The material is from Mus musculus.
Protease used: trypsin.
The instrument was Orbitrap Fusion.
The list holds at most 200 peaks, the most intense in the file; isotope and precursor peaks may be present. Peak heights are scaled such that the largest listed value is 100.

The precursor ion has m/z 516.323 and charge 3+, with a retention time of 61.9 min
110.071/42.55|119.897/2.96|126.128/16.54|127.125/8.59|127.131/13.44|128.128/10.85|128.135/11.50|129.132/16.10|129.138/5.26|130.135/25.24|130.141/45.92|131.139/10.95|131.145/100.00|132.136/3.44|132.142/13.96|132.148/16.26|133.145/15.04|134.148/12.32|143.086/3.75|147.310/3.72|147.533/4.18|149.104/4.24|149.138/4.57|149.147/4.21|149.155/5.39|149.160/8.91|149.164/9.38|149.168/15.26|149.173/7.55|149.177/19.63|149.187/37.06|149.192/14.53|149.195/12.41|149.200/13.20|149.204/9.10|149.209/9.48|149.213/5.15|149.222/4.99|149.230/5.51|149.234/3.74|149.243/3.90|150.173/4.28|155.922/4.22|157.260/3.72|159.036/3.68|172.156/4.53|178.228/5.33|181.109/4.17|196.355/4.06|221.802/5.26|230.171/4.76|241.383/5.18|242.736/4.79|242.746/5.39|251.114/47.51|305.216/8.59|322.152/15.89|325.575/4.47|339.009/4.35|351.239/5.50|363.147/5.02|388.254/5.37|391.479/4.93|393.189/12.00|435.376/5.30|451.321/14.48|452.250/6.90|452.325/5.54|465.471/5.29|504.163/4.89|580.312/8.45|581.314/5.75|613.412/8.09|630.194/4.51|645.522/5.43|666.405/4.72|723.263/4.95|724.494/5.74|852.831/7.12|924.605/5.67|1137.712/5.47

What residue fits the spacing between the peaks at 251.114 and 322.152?
The gap equals 71.038 and corresponds to alanine (A), which has a residue mass of 71.037.

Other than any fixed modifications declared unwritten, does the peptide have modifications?
Yes: acetylation on the N-terminus, a TMTpro tag on K8 and a TMTpro tag on K9.

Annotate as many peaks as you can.
451.321 = y_1 +K[TMTpro], 613.412 = y_6++, 251.114 = b_2 +[Acetyl]-AH, 322.152 = b_3 +A, 393.189 = b_4 +A, 110.071 = imm(H), 305.216 = whole tag, 126.128 = reporter, 127.125 = reporter, 127.131 = reporter, 128.128 = reporter, 128.135 = reporter, 129.132 = reporter, 129.138 = reporter, 130.135 = reporter, 130.141 = reporter, 131.139 = reporter, 131.145 = reporter, 132.136 = reporter, 132.142 = reporter, 132.148 = reporter, 133.145 = reporter, 134.148 = reporter, 452.325 = y_1 iso1

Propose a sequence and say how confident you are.
[Acetyl]-AHAAASIK[TMTpro]K[TMTpro]
How sure: 0.90